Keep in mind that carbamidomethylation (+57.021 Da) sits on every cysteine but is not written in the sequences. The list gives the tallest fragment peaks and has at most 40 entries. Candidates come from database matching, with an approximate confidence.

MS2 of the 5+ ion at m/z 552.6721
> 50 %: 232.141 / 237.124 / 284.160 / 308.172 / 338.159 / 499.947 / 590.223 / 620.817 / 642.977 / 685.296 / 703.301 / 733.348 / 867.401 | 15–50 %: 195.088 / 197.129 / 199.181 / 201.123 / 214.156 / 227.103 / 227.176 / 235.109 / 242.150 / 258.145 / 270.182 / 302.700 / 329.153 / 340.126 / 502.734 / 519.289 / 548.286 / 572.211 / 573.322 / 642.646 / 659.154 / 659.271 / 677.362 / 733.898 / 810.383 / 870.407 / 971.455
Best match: YSHDSIIQIGHLVYEHGFDCLQK
Probability: 90%
Next best: none found
Molecular formula: C124H183N33O37S; Calculated mass: 2758.3173 Da; Precursor mass error: +2.5 ppm; Bond coverage: 6 of 22; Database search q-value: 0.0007; From protein: DUF19 domain-containing protein (CELE_F53H4.2, Q93778); Protein's organism: Caenorhabditis elegans; Observed mass: 2758.324 Da
Peak identities:
y2-NH3+: 258.145
internal-IGH: 308.172
internal-SHD: 340.126
y8++: 502.734
y4+: 548.286
b5-H2O+: 572.211
b5+: 590.223
b6-H2O+: 685.296
b6+: 703.301
y6+: 810.383
y7+: 867.401

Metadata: The study covers Caenorhabditis elegans and Homo sapiens. The digestion used trypsin. The spectra come from Q Exactive HF, and fragmentation was by HCD.